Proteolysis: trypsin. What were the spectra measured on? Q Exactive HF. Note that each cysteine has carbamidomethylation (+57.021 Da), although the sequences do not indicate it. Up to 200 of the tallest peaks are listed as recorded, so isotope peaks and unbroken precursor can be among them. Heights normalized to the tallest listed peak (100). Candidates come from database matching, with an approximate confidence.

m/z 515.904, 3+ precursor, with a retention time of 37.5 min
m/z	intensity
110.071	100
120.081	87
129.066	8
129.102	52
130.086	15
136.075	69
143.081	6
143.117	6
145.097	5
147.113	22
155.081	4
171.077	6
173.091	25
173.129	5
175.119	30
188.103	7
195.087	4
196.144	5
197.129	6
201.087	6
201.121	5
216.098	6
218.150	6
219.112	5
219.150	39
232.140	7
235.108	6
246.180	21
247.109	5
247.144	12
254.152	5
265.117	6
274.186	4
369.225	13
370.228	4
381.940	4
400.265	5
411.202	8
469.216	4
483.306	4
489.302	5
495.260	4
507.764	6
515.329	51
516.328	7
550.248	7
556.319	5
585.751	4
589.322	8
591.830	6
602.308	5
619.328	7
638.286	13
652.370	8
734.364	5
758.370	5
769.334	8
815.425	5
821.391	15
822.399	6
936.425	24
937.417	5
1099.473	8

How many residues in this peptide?
13 amino acid residues.

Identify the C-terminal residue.
Residue: arginine (R).

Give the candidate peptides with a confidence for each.
VFAEYDSDQMKGR (confidence 0.99)

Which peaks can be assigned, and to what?
- immonium F, 120.081
- immonium Y, 136.075
- AE-CO internal, 173.091
- y1, 175.119
- AE internal, 201.087
- FA internal, 219.112
- a2, 219.150
- y2, 232.140
- b2, 247.144
- y7++, 411.202
- y9++, 550.248
- y5-NH3, 602.308
- y5, 619.328
- y6, 734.364
- y7, 821.391
- y7 iso1, 822.399
- y8, 936.425
- y9, 1099.473

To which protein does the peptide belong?
Uncharacterized protein (DPMN_145644, A0A9D4J1D9), residues 452 to 464.

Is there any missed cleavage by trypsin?
1, C-terminal to K11.